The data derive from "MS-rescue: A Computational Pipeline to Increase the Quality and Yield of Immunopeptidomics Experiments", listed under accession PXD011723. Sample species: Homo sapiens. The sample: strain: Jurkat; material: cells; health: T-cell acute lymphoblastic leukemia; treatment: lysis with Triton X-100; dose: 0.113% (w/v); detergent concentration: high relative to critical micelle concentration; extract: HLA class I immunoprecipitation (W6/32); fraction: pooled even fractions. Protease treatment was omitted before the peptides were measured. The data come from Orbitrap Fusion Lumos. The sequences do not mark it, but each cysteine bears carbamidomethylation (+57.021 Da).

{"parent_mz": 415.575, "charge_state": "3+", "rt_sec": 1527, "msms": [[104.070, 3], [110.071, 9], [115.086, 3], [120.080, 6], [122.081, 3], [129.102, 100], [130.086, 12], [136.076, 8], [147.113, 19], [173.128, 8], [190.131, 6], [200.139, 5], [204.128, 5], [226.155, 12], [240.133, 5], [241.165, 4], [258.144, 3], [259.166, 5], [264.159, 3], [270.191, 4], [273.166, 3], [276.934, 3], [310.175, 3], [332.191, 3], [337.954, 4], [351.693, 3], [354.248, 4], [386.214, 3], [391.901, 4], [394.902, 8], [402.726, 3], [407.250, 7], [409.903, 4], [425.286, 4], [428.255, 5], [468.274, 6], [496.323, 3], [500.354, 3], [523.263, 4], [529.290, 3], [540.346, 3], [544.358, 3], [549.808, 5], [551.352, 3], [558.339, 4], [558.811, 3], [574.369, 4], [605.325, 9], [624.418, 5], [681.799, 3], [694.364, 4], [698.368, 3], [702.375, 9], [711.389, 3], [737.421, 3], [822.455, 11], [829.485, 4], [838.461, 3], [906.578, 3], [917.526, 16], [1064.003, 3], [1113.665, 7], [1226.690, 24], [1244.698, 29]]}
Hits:
  RIHTGEKLYK [more likely than not, 75%]
  RLHTGEKLYK [less likely, 20%]
Leucine and isoleucine cannot be told apart here.
Assignments for the first candidate:
129.102 → y1-H2O
147.113 → y1
917.526 → b8-H2O
130.086 → y1-NH3
822.455 → b7
110.071 → imm H
136.076 → imm Y
407.250 → b3
468.274 → b8^2
549.808 → b9^2
204.128 → b3^2
270.191 → b2
694.364 → b6
409.903 → prec-NH3^3
332.191 → y5-NH3^2
737.421 → y6
402.726 → b7-H2O^2
838.461 → y7
310.175 → y2
551.352 → y4